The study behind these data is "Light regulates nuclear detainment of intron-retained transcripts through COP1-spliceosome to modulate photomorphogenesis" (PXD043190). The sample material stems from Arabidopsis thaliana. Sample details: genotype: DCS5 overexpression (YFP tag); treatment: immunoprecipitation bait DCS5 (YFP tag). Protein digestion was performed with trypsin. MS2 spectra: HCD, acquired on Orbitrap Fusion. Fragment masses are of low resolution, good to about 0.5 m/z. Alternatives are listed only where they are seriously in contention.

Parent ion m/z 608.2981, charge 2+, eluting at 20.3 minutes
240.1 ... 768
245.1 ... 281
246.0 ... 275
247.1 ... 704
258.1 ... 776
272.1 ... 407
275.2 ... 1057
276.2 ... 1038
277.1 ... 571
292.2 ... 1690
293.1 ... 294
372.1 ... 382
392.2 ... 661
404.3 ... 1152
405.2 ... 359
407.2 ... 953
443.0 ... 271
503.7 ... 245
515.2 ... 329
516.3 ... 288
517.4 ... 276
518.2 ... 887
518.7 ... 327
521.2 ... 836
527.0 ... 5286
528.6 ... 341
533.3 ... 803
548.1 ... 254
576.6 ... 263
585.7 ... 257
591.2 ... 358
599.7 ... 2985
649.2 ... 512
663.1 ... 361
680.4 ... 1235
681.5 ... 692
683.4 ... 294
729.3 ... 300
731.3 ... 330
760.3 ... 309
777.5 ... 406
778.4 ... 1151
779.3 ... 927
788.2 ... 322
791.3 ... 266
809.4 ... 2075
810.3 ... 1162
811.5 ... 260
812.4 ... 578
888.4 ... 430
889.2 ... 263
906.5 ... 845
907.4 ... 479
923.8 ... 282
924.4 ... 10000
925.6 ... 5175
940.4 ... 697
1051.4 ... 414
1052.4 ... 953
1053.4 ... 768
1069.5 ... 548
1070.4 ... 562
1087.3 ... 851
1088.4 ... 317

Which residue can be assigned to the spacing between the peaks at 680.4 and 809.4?
The step is 129.0; glutamate (E) has residue mass 129.0 and matches it.

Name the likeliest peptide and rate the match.
YKDEFEKEK, probability 0.99

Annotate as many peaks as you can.
924.4 y7; 527.0 y8^2+; 925.6 y7 M+1; 809.4 y6; 292.2 b2; 680.4 y5; 810.3 y6 M+1; 404.3 y3; 275.2 b2-17; 276.2 y2; 407.2 b3; 1052.4 b8-17 or y8; 518.2 b4-18; 906.5 y7-18; 533.3 y4; 940.4 b7; 681.5 y5 M+1; 812.4 b6; 1069.5 b8; 1051.4 b8-18; 515.2 y4-18; 683.4 b5

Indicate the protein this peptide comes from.
26S proteasome non-ATPase regulatory subunit 12 homolog A (RPN5A, Q9FIB6), residues 314 to 322; number of other genes with the same peptide: 2.